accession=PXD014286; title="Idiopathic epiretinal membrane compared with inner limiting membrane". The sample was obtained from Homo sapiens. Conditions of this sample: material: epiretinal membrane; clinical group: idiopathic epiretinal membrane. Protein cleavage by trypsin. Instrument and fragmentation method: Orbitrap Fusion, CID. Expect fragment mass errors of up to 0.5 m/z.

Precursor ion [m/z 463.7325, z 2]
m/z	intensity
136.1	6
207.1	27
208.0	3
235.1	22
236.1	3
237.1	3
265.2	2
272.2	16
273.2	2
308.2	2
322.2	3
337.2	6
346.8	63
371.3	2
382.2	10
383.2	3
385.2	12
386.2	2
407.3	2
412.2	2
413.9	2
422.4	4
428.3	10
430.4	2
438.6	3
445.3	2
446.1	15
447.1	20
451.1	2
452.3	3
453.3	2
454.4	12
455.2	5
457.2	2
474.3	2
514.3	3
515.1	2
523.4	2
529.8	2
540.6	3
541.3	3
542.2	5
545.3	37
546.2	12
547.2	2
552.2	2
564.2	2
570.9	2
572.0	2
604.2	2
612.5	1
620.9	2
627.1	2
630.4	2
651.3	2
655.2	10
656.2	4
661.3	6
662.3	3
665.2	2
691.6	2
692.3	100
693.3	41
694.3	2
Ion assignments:
ion	m/z
y2	272.2
y3	385.2
y4	545.3
y5	692.3
y5++	346.8
y6++	428.3
b2	235.1
b3	382.2
b4	542.2
b5	655.2
a2	207.1
imm. Y	136.1
b3 iso1	383.2
y3 iso1	386.2
y4 iso1	546.2
b5 iso1	656.2
y5 iso1	693.3
Match: AYFC[Carbamidomethyl]LPR
P(correct): 0.99
Modifications: carbamidomethylation on C4; Elemental formula: C43H63N11O10S; Calculated mass: 925.4480 Da; Mass error: +2.6 ppm; Intensity explained: 71%; Bond coverage: 5 of 6; Protein: Opticin (OPTC, Q9UBM4); Protein positions: 319-325; Termini: one end was not made by the enzyme